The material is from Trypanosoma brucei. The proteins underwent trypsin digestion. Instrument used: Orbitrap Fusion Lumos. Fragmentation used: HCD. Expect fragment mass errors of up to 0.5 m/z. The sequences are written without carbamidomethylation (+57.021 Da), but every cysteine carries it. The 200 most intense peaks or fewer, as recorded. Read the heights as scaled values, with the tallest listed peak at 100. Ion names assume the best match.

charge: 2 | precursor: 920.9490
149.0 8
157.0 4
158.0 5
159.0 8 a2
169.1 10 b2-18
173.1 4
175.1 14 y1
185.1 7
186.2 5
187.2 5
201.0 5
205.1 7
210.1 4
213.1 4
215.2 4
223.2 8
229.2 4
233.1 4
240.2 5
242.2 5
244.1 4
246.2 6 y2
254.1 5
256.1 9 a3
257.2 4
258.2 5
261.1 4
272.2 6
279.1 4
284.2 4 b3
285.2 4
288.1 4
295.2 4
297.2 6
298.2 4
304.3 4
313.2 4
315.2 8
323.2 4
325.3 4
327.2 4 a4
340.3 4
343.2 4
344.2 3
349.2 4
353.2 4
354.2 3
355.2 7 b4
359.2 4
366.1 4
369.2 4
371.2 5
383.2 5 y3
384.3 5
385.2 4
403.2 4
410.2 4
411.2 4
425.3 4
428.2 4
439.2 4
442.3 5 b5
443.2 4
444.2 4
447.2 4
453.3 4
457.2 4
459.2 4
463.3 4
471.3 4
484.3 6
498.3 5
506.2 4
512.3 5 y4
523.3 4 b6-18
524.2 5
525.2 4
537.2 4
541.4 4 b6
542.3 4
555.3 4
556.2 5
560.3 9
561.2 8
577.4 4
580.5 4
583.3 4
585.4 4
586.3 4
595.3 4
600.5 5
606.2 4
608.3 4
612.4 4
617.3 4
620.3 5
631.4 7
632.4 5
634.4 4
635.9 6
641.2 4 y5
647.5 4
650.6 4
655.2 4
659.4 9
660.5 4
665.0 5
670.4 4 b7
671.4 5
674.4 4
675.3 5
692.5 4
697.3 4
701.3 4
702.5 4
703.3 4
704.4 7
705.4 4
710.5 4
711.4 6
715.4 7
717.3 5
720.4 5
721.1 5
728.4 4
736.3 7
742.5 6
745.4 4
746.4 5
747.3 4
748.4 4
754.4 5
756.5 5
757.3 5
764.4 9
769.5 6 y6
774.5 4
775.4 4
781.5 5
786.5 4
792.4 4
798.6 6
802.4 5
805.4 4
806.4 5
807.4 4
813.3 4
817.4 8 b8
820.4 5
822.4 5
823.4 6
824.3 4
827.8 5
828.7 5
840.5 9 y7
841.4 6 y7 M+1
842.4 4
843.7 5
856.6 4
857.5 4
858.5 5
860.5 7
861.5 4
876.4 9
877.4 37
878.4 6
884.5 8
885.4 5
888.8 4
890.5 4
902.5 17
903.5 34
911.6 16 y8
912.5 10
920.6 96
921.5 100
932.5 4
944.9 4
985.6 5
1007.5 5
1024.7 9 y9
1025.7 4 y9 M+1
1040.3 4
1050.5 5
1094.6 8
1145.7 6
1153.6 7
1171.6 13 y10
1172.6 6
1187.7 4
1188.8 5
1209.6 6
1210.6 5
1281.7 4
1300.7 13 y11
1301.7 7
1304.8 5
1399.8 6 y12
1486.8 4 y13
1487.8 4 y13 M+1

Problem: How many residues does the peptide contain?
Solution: Residue count: 17.

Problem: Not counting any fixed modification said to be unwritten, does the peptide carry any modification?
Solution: None.

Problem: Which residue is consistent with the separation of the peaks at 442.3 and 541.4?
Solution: Gap 99.1: valine (V), residue mass 99.1.

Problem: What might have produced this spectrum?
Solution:
  GEPASVEFLAAQEEHAR	99%

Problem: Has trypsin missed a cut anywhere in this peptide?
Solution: No missed sites.

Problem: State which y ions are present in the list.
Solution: y1, y2, y3, y4, y5, y6, y7, y8, y9, y10, y11, y12 and y13.

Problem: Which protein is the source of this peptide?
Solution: Protein kinase domain-containing protein (Tb10.6k15.1800, Q38AA0), residues 290 to 306.